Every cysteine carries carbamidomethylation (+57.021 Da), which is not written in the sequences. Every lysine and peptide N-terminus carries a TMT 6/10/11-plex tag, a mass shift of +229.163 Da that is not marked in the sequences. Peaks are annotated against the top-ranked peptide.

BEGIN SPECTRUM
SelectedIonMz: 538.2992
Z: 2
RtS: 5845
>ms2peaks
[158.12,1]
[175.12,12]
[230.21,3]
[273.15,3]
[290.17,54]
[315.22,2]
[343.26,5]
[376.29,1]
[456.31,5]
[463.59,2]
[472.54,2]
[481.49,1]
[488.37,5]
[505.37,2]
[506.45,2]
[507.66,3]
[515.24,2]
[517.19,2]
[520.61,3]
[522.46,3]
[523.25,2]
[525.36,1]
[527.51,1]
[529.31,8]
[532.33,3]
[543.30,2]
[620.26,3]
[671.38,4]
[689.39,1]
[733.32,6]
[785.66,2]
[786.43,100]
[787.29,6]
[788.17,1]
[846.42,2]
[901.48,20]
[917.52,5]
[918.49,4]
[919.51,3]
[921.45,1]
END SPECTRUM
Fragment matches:
786.43  b6
290.17  y2
901.48  b7
175.12  y1
529.31  prec-H2O^2+
733.32  y7
787.29  b6 isotope
456.31  b2
343.26  b1
671.38  b5
273.15  y2-NH3
620.26  y6
525.36  b3-H2O
Peptide matches:
#1 LISGADDR (99%)
Theoretical neutral mass: 1074.5872 Da
Bond coverage: 5 of 7
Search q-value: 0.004
Species: Rattus norvegicus
Specificity: one end was not made by the enzyme
Residues the ladder does not order: S3-A5

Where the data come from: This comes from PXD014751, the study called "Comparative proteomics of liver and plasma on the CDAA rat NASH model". Material from Rattus norvegicus was analysed. Sample details: strain: Han Wistar (RjHan:WI); time: 12 weeks on diet; diet: CDAA and CSAA animals mixed in one TMT plex. For digestion, trypsin was used. Acquisition details: instrument Orbitrap Fusion Lumos, fragmentation CID. Low-resolution MS/MS; allow 0.5 m/z on fragment masses.